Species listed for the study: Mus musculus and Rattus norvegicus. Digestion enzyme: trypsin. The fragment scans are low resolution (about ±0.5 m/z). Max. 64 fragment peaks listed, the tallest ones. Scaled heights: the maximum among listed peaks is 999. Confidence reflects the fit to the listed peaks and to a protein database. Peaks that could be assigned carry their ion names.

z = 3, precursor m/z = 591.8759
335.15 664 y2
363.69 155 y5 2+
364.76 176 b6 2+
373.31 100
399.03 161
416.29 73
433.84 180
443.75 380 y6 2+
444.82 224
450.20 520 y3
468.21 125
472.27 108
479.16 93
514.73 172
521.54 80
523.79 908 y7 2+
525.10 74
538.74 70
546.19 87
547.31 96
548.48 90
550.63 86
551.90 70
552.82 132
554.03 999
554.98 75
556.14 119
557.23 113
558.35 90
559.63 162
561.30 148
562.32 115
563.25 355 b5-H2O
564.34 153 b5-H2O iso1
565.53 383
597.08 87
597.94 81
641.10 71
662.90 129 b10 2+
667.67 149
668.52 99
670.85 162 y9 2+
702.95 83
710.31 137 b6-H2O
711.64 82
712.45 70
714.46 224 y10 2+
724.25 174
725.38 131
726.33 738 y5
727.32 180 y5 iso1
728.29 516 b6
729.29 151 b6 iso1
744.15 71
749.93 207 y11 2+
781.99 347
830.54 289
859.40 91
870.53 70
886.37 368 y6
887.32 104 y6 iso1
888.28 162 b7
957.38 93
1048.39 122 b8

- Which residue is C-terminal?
  Arginine (R)

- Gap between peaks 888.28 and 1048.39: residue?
  For a gap of 160.11, the match is cysteine (C) with carbamidomethylation, with residue mass 160.03.

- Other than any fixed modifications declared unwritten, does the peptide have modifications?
  Yes: carbamidomethylation on C2, carbamidomethylation on C7, carbamidomethylation on C8 and carbamidomethylation on C12.

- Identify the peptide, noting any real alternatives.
  DC[Carbamidomethyl]ASFFC[Carbamidomethyl]C[Carbamidomethyl]FEDC[Carbamidomethyl]R, 99%